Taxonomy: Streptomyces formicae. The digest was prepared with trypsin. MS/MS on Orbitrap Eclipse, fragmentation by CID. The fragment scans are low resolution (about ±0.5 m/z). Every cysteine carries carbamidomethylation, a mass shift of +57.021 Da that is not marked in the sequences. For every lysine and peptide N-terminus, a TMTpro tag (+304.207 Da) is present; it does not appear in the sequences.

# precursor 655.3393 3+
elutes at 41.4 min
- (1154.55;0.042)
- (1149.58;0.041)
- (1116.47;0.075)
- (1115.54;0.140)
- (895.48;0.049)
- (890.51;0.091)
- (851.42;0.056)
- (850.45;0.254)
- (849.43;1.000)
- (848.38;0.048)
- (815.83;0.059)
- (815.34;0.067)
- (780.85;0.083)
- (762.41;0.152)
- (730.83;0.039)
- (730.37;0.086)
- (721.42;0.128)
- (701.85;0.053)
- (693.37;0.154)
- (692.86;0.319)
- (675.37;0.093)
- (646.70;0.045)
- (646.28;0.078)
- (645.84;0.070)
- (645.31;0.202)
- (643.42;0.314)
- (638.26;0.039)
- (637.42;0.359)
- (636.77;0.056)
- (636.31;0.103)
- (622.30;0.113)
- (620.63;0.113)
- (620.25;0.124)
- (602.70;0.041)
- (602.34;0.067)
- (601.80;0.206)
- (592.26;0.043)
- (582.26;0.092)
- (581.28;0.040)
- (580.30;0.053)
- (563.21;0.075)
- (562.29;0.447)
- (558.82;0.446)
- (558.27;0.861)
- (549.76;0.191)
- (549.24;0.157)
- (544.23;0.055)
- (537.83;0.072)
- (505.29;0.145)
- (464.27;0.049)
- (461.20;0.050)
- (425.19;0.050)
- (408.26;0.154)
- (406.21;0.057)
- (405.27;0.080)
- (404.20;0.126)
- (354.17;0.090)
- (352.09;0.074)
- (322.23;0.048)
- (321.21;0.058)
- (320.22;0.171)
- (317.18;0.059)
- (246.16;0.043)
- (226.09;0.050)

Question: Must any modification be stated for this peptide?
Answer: No, none to report.

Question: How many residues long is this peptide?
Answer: The peptide has 16 residues.

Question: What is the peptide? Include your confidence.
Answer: AESEQPQQSLGTSAAR, probability 0.99

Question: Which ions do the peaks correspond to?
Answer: 849.43 -> b5, 558.27 -> y11^2+, 562.29 -> y6, 692.86 -> b10-H2O^2+, 850.45 -> b5 iso1, 601.80 -> b8^2+, 645.31 -> b9^2+, 549.24 -> y11-H2O^2+, 762.41 -> y8, 505.29 -> y5 or b2, 1115.54 -> y11, 404.20 -> y4, 622.30 -> y12^2+, 636.31 -> b9-H2O^2+, 675.37 -> y7, 890.51 -> y9, 730.37 -> y14^2+ or b11^2+, 780.85 -> b12^2+, 563.21 -> y6 iso1, 1116.47 -> y11 iso1, 317.18 -> y3, 544.23 -> y6-H2O, 701.85 -> b10^2+, 895.48 -> b15^2+, 246.16 -> y2, 592.26 -> b3